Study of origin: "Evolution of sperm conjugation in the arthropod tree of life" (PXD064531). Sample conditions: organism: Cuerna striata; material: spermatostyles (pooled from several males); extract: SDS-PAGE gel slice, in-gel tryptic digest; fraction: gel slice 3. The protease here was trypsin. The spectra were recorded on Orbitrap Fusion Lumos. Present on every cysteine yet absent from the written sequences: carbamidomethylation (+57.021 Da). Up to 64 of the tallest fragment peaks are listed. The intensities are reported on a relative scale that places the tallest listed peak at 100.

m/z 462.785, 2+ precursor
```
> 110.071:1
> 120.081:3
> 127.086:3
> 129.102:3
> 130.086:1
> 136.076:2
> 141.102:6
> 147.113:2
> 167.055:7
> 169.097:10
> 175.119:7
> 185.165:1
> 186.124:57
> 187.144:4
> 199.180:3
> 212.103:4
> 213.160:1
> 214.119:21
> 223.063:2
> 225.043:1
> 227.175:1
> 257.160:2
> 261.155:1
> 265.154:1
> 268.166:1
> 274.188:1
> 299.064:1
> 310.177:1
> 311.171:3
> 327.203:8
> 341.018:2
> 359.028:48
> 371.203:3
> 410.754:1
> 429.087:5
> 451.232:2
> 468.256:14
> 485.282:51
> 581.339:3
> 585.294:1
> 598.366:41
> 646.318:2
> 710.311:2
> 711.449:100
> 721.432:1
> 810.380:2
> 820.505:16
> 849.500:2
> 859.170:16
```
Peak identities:
  175.119 y1
  274.188 y2
  485.282 y4
  598.366 y5
  711.449 y6
  214.119 b2
  327.203 b3
  257.160 y2-NH3
  371.203 y3-NH3
  468.256 y4-NH3
  581.339 y5-NH3
  310.177 b3-NH3
  186.124 a2
  185.165 int. VI-CO
  199.180 int. IL-CO
  212.103 int. PN
  213.160 int. VI
  227.175 int. IL
  311.171 int. PNV
Matches: {"NVILPNVR": "99%"}
Modifications: none; Explained intensity: 68%; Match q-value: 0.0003; Measured neutral mass: 923.555 Da